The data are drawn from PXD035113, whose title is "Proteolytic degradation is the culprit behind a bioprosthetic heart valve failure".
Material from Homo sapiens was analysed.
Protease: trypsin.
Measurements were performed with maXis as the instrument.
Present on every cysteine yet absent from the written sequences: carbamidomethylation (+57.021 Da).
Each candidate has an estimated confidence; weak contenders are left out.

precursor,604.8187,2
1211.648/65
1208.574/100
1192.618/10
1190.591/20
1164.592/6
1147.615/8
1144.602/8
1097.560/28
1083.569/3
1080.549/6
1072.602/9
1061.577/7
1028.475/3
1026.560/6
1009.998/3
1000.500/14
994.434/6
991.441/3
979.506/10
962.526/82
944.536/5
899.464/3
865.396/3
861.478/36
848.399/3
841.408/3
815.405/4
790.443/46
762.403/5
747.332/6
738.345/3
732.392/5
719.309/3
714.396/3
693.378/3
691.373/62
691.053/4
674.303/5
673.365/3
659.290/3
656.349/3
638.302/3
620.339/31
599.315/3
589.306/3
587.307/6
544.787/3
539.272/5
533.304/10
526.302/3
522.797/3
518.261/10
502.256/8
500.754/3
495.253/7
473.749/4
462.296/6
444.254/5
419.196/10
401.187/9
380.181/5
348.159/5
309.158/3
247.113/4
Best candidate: M[Oxidation]VTAVASALSSR (secure, 99%)
Mods: oxidation on M1; Monoisotopic mass: 1207.6231 Da; Error: -0.2 ppm; Protein's organism: Homo sapiens
Peak labels:
1211.648/65 "unassigned"
1208.574/100 "unassigned"
1192.618/10 "unassigned"
1190.591/20 "unassigned"
1164.592/6 "unassigned"
1147.615/8 "unassigned"
1144.602/8 "unassigned"
1097.560/28 "unassigned"
1083.569/3 "unassigned"
1080.549/6 "unassigned"
1072.602/9 "unassigned"
1061.577/7 "unassigned"
1028.475/3 "unassigned"
1026.560/6 "unassigned"
1009.998/3 "unassigned"
1000.500/14 "unassigned"
994.434/6 "unassigned"
991.441/3 "unassigned"
979.506/10 "unassigned"
962.526/82 "y10"
944.536/5 "unassigned"
899.464/3 "unassigned"
865.396/3 "unassigned"
861.478/36 "y9"
848.399/3 "unassigned"
841.408/3 "unassigned"
815.405/4 "unassigned"
790.443/46 "y8"
762.403/5 "unassigned"
747.332/6 "unassigned"
738.345/3 "unassigned"
732.392/5 "unassigned"
719.309/3 "unassigned"
714.396/3 "unassigned"
693.378/3 "unassigned"
691.373/62 "y7"
691.053/4 "unassigned"
674.303/5 "unassigned"
673.365/3 "y7-H2O"
659.290/3 "unassigned"
656.349/3 "unassigned"
638.302/3 "unassigned"
620.339/31 "y6"
599.315/3 "unassigned"
589.306/3 "b6"
587.307/6 "unassigned"
544.787/3 "unassigned"
539.272/5 "unassigned"
533.304/10 "y5"
526.302/3 "unassigned"
522.797/3 "unassigned"
518.261/10 "b5"
502.256/8 "unassigned"
500.754/3 "unassigned"
495.253/7 "unassigned"
473.749/4 "unassigned"
462.296/6 "unassigned"
444.254/5 "y4-H2O"
419.196/10 "b4"
401.187/9 "b4-H2O"
380.181/5 "unassigned"
348.159/5 "b3"
309.158/3 "unassigned"
247.113/4 "b2"